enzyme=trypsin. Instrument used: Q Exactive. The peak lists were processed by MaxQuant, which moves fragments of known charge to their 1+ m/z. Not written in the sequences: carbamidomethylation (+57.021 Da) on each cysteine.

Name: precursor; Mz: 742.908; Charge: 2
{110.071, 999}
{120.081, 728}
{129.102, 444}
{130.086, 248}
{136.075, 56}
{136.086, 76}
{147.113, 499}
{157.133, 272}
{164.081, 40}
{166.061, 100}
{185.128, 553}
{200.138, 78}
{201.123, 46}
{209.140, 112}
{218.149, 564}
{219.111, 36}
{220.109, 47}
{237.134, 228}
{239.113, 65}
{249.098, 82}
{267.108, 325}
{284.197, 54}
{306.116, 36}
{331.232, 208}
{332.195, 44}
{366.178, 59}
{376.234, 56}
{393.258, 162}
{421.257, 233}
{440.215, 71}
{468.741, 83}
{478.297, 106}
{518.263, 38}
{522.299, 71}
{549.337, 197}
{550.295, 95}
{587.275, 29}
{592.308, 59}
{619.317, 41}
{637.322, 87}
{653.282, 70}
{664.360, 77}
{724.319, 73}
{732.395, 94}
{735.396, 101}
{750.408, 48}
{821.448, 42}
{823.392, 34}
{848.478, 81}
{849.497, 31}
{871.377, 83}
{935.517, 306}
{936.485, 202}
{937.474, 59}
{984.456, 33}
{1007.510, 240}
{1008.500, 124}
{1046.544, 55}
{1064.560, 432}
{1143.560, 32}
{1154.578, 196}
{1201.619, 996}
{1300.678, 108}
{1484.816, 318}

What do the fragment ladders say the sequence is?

The 2+ precursor ion, m/z 742.908, has neutral mass 1483.801 Da.

y series | from C-terminus | start H2O + H+ (19.018):
y1 147.113: +128.095 = K
y2 218.149: +71.036 = A
y3 331.232: +113.083 = L/I
y4 478.297: +147.065 = F
y5 549.337: +71.040 = A
y6 664.360: +115.023 = D
y7 735.396: +71.036 = A
y8 848.478: +113.082 = L/I
y9 935.517: +87.039 = S
y10 1064.560: +129.043 = E
y11 1201.619: +137.059 = H
y12 1300.678: +99.059 = V
The last y ion falls 184.13 short of MH+, which corresponds to maybe A + L/I; order not shown

The b series is read from the N-terminus and starts from a proton (1.007):
b2 185.128: +184.121 = maybe A + L/I; order not shown
b3 284.197: +99.069 = V
b4 421.257: +137.060 = H
b5 550.295: +129.038 = E
b6 637.322: +87.027 = S
b7 750.408: +113.086 = L/I
b8 821.448: +71.040 = A
b9 936.485: +115.037 = D
b10 1007.510: +71.025 = A
b11 1154.578: +147.068 = F
Spacing between the final b ion and MH+ minus water: 312.22 = a mass that would fit R + R

Together the steps give [gap 184.121]VHESLADAFLAK, with each open stretch written as its mass. L = Leu or Ile.

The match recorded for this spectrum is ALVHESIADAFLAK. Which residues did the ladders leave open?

- AL: calculated 184.121, observed 184.121
Total: 1483.803 Da calculated, 1483.801 Da from the precursor.

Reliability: secure, 99%
Marked peaks: immonium H at 110.071, immonium F at 120.081, y1-H2O at 129.102, y1-NH3 at 130.086, y1 at 147.113, a2 at 157.133, b2 at 185.128, y2-H2O at 200.138, y2-NH3 at 201.123, internal VH-CO at 209.140, y2 at 218.149, internal AF at 219.111, internal VH at 237.134, internal HE-CO at 239.113, internal HE-H2O at 249.098, internal HE at 267.108, b3 at 284.197, y3 at 331.232, internal AFL at 332.195, internal VHE at 366.178, a4 at 393.258, b4 at 421.257, b9++ at 468.741, y4 at 478.297, a5 at 522.299, y5 at 549.337, b5 at 550.295, y11-H2O++ at 592.308, b6-H2O at 619.317, b6 at 637.322, y6 at 664.360, b7-H2O at 732.395, y7 at 735.396, b7 at 750.408, b8 at 821.448, y8 at 848.478, y9 at 935.517, b9 at 936.485, b10 at 1007.510, y10-H2O at 1046.544, y10 at 1064.560, b11 at 1154.578, y11 at 1201.619, y12 at 1300.678